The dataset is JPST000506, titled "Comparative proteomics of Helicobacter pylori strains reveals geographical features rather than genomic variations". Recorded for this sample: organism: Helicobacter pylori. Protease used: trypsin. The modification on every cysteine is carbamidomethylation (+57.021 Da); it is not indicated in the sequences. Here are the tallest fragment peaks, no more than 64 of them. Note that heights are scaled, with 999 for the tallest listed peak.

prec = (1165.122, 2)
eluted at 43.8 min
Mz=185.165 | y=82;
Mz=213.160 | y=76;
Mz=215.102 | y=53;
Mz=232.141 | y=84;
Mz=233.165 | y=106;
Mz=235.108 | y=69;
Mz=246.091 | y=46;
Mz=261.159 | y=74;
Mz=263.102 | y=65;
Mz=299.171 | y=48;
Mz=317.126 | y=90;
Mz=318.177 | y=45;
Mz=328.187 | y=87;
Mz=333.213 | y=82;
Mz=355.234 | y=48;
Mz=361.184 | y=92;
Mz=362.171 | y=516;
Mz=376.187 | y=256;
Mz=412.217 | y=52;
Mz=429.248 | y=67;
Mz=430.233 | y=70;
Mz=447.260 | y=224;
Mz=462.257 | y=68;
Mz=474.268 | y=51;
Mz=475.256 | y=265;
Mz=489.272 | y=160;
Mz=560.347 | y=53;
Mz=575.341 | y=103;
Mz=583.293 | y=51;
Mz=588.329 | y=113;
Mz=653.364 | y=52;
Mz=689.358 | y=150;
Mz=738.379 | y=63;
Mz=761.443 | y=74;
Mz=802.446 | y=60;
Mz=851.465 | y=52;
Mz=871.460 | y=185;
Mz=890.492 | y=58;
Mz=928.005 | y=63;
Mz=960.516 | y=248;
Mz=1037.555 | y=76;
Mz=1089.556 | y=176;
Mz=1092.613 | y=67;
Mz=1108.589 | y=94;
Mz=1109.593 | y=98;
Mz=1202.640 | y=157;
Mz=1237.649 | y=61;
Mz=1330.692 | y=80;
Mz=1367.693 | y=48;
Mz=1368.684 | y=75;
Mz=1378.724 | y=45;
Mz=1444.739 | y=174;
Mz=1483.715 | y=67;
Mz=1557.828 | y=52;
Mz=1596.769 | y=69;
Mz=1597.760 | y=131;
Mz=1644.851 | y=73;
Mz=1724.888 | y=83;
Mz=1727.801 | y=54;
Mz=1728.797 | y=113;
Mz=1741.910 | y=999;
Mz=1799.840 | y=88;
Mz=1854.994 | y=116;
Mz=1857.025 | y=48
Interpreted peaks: 232.141 y2 +GR; 361.184 y3 +E; 474.268 y4 +I; 689.358 y6 +TN; 802.446 y7 +I; 960.516 y9 +GT; 1089.556 y10 +E; 1202.640 y11 +L; 1330.692 y12 +Q; 1444.739 y13 +N; 1557.828 y14 +L; 1644.851 y15 +S; 871.460 y16^2+ +P; 1854.994 y17 +L; 928.005 y17^2+; 215.102 b2 +VD; 362.171 b3 +F; 475.256 b4 +I; 1109.593 b10-18; 447.260 a4; 233.165 internal FI-28; 235.108 internal DF-28; 261.159 internal FI; 263.102 internal DF; 376.187 internal DFI; 412.217 internal PSLN; 430.233 internal TITN; 489.272 internal DFIL; 653.364 internal PSLNQL
Candidate: VDFILPSLNQLEGTITNIEGR
Confidence: confident, 99%
Modifications: none | Molecular formula: C103H169N27O34 | Theoretical neutral mass: 2328.2325 Da | Share of listed intensity explained: 53% | Backbone bonds with an ion: 16 of 20 | Measured neutral mass: 2328.229 Da | Order taken from the database: V1-D2, G13-T14, T16-N17, G20-R21